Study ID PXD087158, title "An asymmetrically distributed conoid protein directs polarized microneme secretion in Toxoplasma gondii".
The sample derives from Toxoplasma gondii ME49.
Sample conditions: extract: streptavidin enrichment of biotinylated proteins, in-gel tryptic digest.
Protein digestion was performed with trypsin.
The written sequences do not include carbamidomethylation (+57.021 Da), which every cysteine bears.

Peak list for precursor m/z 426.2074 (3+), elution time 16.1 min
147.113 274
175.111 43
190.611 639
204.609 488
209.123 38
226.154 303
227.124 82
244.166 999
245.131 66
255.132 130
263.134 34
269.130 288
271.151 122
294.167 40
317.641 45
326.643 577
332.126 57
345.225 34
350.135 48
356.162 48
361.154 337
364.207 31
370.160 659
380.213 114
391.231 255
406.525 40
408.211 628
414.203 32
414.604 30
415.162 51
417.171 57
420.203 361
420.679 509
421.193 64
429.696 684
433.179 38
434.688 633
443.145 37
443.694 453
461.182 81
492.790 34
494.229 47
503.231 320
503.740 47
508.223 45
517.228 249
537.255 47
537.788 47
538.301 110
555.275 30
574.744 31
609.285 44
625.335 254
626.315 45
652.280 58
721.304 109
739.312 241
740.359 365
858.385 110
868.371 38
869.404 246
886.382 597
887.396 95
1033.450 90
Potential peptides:
  RGGHEDSFFPK | firm
Calculated monoisotopic mass: 1275.5996 Da
Mass error: +0.6 ppm
Share of listed intensity explained: 73%
Backbone bonds with an ion: 8 of 10
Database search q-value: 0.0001
Taxon: Toxoplasma gondii
Neutral mass: 1275.600 Da
Peak labels:
- 147.113: y1+
- 204.609: b4++
- 226.154: y2-H2O+
- 244.166: y2+
- 245.131: internal FP
- 269.130: b5++
- 271.151: b3+
- 317.641: b6-H2O++
- 326.643: b6++
- 332.126: internal DSF-H2O
- 350.135: internal DSF
- 361.154: b7-H2O++
- 370.160: b7++
- 380.213: a4+
- 391.231: y3+
- 408.211: b4+
- 420.203: prec-H2O+++
- 434.688: b8-H2O++
- 443.694: b8++
- 503.740: y8++
- 508.223: b9-H2O++
- 517.228: b9++
- 537.255: b5+
- 538.301: y4+
- 625.335: y5+
- 652.280: b6+
- 721.304: b7-H2O+
- 739.312: b7+
- 740.359: y6+
- 858.385: a8+
- 868.371: b8-H2O+
- 869.404: y7+
- 886.382: b8+
- 1033.450: b9+